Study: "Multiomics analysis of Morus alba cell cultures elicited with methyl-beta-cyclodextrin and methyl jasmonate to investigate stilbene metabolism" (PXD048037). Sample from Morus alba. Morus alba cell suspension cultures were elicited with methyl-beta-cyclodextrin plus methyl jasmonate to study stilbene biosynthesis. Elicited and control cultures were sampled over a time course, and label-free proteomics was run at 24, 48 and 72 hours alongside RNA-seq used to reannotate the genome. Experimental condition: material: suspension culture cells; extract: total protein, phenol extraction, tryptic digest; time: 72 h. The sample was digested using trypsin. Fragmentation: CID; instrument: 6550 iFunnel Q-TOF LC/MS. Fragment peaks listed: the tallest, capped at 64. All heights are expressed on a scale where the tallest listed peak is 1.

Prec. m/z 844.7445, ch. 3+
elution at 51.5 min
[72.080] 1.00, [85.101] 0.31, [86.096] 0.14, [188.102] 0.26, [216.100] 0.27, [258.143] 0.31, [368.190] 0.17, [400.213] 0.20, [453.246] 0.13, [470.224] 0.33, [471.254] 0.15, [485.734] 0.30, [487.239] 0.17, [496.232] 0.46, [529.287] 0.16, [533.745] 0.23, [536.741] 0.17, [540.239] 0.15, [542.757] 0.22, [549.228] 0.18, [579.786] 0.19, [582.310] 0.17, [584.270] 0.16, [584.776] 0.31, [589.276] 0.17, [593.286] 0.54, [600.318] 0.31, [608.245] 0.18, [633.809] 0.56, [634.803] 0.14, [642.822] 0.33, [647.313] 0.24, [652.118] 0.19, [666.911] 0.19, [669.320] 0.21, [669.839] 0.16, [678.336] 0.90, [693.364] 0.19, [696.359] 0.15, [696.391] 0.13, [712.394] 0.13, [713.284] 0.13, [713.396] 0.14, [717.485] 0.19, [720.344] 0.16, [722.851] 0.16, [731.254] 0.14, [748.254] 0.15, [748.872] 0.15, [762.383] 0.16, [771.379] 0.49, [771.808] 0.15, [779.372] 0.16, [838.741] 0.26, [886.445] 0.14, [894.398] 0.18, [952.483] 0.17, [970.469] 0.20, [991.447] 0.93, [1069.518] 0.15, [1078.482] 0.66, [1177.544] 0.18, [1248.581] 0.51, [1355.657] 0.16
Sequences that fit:
1. NTLAGHGGYVNTVAVSPDGSLCASGGK - 90%
Calculated monoisotopic mass: 2531.2075 Da | Intensity explained: 62% | Bonds covered: 11 of 26 | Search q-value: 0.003 | From protein: RACK1-like protein (A0A192GQJ1) | Residues: 190-216 | Neutral mass: 2531.212 Da | Residues whose order the peaks leave open: N1-T2, L3-A4, G5-V10, G19-K27
Marked peaks: 779.372 = y9; 894.398 = y10; 991.447 = y11; 496.232 = y11²⁺; 1078.482 = y12; 1177.544 = y13; 589.276 = y13²⁺; 1248.581 = y14; 216.100 = b2; 400.213 = b4; 970.469 = b10; 485.734 = b10²⁺; 542.757 = b11²⁺; 593.286 = b12²⁺; 642.822 = b13²⁺; 1355.657 = b14; 678.336 = b14²⁺; 771.379 = b16²⁺; 584.270 = b12-H2O²⁺; 584.776 = b12-NH3²⁺; 633.809 = b13-H2O²⁺; 762.383 = b16-H2O²⁺; 188.102 = a2; 838.741 = parent-H2O³⁺; 258.143 = int. AVS; 470.224 = int. PDGSL; 72.080 = imm(V); 86.096 = imm(L/I)